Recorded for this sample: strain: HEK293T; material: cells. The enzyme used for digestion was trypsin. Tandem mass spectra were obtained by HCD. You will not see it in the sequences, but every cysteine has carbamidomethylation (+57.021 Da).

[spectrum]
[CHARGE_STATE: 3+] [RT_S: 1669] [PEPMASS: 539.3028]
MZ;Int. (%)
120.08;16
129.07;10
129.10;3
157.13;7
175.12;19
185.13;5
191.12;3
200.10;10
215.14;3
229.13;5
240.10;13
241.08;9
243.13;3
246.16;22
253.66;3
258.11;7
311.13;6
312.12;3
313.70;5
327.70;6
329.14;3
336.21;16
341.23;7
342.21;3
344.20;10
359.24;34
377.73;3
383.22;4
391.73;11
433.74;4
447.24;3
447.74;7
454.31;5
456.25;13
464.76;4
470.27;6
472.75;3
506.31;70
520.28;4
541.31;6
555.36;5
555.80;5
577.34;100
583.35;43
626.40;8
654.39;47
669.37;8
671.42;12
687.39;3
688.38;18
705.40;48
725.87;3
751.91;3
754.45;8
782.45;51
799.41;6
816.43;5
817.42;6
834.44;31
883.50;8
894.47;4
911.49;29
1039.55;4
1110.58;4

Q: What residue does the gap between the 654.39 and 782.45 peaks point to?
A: The spacing comes out at 128.06. That corresponds to glutamine (Q), residue mass 128.06.

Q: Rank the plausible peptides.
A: LARLEAQEQAFLAR
Assignment confidence: secure

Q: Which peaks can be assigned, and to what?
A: 175.12: y1, 246.16: y2, 359.24: y3, 506.31: y4, 253.66: y4 2+, 577.34: y5, 705.40: y6, 834.44: y7, 751.91: y13 2+, 185.13: b2, 341.23: b3, 454.31: b4, 583.35: b5, 654.39: b6, 327.70: b6 2+, 782.45: b7, 391.73: b7 2+, 911.49: b8, 456.25: b8 2+, 1039.55: b9, 520.28: b9 2+, 1110.58: b10, 555.80: b10 2+, 229.13: y2-NH3, 342.21: y3-NH3, 688.38: y6-NH3, 816.43: y7-H2O, 817.42: y7-NH3, 472.75: y8-H2O 2+, 383.22: b7-NH3 2+, 894.47: b8-NH3, 447.24: b8-H2O 2+, 447.74: b8-NH3 2+, 157.13: a2, 555.36: a5, 626.40: a6, 754.45: a7, 883.50: a8, 200.10: int. AQ, 215.14: int. LE-CO, 240.10: int. QE-H2O, 243.13: int. LE, 258.11: int. QE, 311.13: int. EAQ-H2O, 329.14: int. EAQ, 470.27: int. ARLE, 120.08: Imm-F

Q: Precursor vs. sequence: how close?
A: Against the calculated m/z of 539.3020, the error is +1.5 ppm.

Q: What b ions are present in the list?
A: b2, b3, b4, b5, b6, b7, b8, b9 and b10.

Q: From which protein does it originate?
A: G patch domain-containing protein 4 (GPATCH4, Q5T3I0), residues 171 to 184.

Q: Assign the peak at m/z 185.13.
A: The ion b2 accounts for m/z 185.13: the first 2 residues (LA), charge 1+.